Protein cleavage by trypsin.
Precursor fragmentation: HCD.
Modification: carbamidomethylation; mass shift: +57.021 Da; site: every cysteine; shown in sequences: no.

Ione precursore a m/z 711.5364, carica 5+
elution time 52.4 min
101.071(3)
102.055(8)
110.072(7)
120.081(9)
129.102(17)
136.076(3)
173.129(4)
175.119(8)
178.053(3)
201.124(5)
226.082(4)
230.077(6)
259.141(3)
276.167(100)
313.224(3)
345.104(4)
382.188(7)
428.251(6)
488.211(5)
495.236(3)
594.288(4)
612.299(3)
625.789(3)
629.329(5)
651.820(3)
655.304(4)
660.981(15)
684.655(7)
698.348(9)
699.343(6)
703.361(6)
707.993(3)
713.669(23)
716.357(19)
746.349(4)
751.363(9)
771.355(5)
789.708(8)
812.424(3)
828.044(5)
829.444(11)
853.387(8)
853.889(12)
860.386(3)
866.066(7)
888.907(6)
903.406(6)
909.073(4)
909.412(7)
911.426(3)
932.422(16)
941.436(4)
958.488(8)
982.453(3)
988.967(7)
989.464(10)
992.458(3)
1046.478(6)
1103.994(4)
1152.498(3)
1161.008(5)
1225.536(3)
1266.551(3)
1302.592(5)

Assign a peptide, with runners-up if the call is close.
1. KALDSNSLENDDLSAPGREPGHFNPESREDTR (very strong, 99%)

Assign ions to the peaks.
102.06 [immonium E], 110.07 [immonium H], 120.08 [immonium F], 173.13 [internal-SL-CO], 175.12 [y1], 201.12 [internal-SL], 230.08 [internal-ND], 259.14 [y2-NH3], 276.17 [y2], 313.22 [b3], 345.10 [internal-NDD], 382.19 [y6++], 428.25 [b4], 488.21 [internal-FNPE], 495.24 [y8++], 594.29 [b11++], 612.30 [b6-NH3], 625.79 [y10++], 629.33 [b6], 660.98 [y17+++], 684.66 [y18+++], 698.35 [b7-H2O], 713.67 [y19+++], 716.36 [b7], 746.35 [y6-NH3], 751.36 [y20+++], 771.36 [y13++], 789.71 [y21+++], 812.42 [b8-NH3], 828.04 [y22+++], 829.44 [b8], 866.07 [y23+++], 909.07 [y24+++], 909.41 [y24+++ M+1], 958.49 [b9], 982.45 [y17-NH3++], 989.46 [y8], 1302.59 [b12]

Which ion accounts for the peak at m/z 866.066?
Peak m/z 866.066 -> y23+++: the last 23 residues (NDDLSAPGREPGHFNPESREDTR), charge 3+.

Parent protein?
Leucine-rich repeat flightless-interacting protein 1 (LRRFIP1, Q32MZ4), residues 762 to 793.

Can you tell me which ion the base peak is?
m/z 276.167 is assigned as y2, that is, the last 2 residues (TR), charge 1+.

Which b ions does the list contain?
b3, b4, b6, b7, b8, b9, b11 and b12.